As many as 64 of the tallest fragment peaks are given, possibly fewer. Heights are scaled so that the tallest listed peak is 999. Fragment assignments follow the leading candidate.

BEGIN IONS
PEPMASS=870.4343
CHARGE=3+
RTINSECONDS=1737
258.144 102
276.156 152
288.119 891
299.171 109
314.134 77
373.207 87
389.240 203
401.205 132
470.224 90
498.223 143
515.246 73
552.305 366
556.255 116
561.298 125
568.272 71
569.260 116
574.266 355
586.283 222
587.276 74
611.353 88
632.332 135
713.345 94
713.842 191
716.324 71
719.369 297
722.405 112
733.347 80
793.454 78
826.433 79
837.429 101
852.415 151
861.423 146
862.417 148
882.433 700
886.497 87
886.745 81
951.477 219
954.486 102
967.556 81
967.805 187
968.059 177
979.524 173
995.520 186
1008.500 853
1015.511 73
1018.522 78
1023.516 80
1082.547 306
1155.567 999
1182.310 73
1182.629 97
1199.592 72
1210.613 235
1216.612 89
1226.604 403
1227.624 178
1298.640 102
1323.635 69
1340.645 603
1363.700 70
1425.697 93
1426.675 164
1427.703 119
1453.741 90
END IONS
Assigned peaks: 561.30 [y5], 632.33 [y6], 719.37 [y7], 882.43 [y8], 995.52 [y9], 1082.55 [y10], 1210.61 [y12], 1018.52 [y20++], 574.27 [b6], 862.42 [y17-NH3++], 556.26 [b6-H2O], 852.42 [b9-NH3], 288.12 [internal ASE], 373.21 [internal VSVS]
What it could be:
  GMGSQIPVVSVSEQGASIYSASEVAR, probability 80%
  AMGSQVPVVSVSEQGASIYSASEVAR, probability 5%
The evidence is split between these peptides.
Observed mass: 2608.281 Da

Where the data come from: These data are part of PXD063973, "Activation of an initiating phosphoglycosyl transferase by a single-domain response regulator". The sample originates from Myxococcus xanthus DK 1622. Recorded for this sample: strain: DK1622 background; material: cells. Proteolytic enzyme: trypsin. Spectra were recorded on Orbitrap Exploris 480 using HCD fragmentation.